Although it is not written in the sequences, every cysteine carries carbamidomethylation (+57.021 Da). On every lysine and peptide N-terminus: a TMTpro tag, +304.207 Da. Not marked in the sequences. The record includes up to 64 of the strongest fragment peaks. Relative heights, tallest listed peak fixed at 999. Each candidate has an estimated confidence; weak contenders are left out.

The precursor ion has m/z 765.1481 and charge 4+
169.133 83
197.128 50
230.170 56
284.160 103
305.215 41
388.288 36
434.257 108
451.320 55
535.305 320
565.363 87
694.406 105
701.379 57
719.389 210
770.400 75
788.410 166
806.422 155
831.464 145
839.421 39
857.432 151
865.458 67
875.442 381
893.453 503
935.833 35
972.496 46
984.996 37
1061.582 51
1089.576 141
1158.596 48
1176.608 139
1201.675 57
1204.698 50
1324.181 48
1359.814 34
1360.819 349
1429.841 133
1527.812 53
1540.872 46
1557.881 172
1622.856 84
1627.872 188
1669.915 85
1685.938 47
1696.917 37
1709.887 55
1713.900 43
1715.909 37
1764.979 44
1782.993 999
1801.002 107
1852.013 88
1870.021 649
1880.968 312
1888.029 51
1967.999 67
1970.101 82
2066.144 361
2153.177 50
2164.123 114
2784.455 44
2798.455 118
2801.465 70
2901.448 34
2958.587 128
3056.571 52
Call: ETPSSSPVSPQES(ph)PKHENK (prob. 0.98)
Precursor mass error: -0.1 ppm; Cleavages seen: 13 of 18; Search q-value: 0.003; Precursor neutral mass: 3056.563 Da; Residues whose order the peaks leave open: P3-S4, P7-V8, P10-E12, P14-K15
Annotated peaks: 451.320 y1, 565.363 y2, 694.406 y3, 831.464 y4, 1360.819 y6, 1527.812 y7, 984.996 y11^2, 875.442 y18^3, 434.257 b1, 535.305 b2, 719.389 b4, 806.422 b5, 893.453 b6, 1089.576 b8, 1176.608 b9, 1429.841 y7-H3PO4, 1970.101 y12-H3PO4, 701.379 b4-H2O, 788.410 b5-H2O, 972.496 b7-H2O, 1158.596 b9-H2O, 865.458 a6, 1061.582 a8, 284.160 SPV internal, 305.215 intact tag

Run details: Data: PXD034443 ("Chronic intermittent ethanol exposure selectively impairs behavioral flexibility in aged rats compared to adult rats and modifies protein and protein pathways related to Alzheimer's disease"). Derived from Rattus norvegicus. Conditions of this sample: material: hippocampus; time: young adult (8 weeks old at start); tmt mix: ethanol gavage and water gavage rats; fraction: 16. The enzyme used for digestion was trypsin. MS/MS acquired on Q Exactive HF.